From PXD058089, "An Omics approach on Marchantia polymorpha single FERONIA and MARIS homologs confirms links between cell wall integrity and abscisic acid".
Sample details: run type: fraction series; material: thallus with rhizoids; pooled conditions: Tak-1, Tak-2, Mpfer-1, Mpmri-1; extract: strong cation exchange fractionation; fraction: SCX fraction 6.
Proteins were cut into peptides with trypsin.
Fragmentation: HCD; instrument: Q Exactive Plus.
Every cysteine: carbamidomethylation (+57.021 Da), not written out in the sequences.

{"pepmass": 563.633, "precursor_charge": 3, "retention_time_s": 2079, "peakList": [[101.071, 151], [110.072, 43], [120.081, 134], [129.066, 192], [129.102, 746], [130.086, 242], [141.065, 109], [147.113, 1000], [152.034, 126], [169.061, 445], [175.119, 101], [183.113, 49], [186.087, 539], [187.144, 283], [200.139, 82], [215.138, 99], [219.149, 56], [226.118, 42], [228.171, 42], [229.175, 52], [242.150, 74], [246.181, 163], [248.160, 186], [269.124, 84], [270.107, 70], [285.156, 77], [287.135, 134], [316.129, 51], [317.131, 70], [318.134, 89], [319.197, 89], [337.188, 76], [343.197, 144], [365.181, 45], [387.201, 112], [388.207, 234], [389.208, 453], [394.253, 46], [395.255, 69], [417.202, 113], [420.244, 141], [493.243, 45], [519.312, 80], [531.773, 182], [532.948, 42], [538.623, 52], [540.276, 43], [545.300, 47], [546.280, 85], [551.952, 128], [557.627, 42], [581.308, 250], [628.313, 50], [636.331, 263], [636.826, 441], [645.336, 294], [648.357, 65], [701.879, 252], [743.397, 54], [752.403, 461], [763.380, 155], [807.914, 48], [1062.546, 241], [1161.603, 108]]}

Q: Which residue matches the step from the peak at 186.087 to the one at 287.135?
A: It works out to 101.048, which fits threonine (T) (residue mass 101.048).

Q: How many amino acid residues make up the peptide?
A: Peptide length = 16 residues.

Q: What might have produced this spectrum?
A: GQTIQVGNKDEVTATK (prob. 99%)

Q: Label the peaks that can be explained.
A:
y1: 147.113
y1-H2O: 129.102
b2: 186.087
y14(2+): 752.403
b2-NH3: 169.061
y12-NH3(2+): 636.826
y12(2+): 645.336
internal TI-CO: 187.144
y12-H2O(2+): 636.331
y13(2+): 701.879
y11(2+): 581.308
y1-NH3: 130.086
y10: 1062.546
y2: 248.160
y10(2+): 531.773
y7: 763.380
immonium Q: 101.071
internal QTI: 343.197
y4: 420.244
b3: 287.135
y11: 1161.603
internal TI: 215.138
y3: 319.197
b3-H2O: 269.124
y5: 519.312
internal QVG: 285.156
internal IQ: 242.150
b3-NH3: 270.107
y6: 648.357
y14-H2O(2+): 743.397
y15-NH3(2+): 807.914
parent-H2O(3+): 557.627

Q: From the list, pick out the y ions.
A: y1, y2, y3, y4, y5, y6, y7, y10, y11, y12, y13 and y14.